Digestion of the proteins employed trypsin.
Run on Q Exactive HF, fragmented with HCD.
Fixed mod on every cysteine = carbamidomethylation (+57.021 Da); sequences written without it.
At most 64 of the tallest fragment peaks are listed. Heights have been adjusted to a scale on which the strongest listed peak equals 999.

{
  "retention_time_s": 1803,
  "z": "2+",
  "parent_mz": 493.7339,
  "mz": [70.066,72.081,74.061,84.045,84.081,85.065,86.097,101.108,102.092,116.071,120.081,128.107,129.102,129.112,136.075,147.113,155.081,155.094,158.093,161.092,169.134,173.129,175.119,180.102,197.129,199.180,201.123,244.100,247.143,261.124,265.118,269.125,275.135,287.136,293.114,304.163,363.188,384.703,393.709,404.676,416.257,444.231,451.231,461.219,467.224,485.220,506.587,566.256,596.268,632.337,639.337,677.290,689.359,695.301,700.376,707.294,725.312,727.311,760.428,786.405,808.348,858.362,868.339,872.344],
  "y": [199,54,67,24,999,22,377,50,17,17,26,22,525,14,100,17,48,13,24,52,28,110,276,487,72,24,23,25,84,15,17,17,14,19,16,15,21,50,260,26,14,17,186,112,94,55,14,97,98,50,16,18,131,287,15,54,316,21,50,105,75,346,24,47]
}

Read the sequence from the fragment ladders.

Precursor m/z 493.7339 at 2+ works out to 985.453 Da neutral mass.

y series, reading in from the C-terminus, initial value water plus a proton (19.018):
y1 175.119: +156.101 = R
y2 304.163: +129.044 = E
y3 451.231: +147.068 = F
y4 566.256: +115.025 = D
y5 695.301: +129.045 = E
y6 858.362: +163.061 = Y
What is left from the last y ion to MH+: 128.10 = K

The peptide assignment is KYEDFER, for which the calculated mass is 985.451 Da.

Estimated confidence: secure, 99%
Peak annotations: 84.045 (immonium E-H2O), 84.081 (immonium K-NH3), 101.108 (a1), 120.081 (immonium F), 129.112 (immonium R), 136.075 (immonium Y), 158.093 (y1-NH3), 175.119 (y1), 287.136 (y2-NH3), 304.163 (y2), 451.231 (y3), 485.220 (precursor-NH3(2+)), 566.256 (y4), 677.290 (y5-H2O), 695.301 (y5), 858.362 (y6)
Likely interfering peptide: LM(ox)EEYER [z=2] - 467.224 (y3), 596.268 (y4), 725.312 (y5), 872.344 (y6)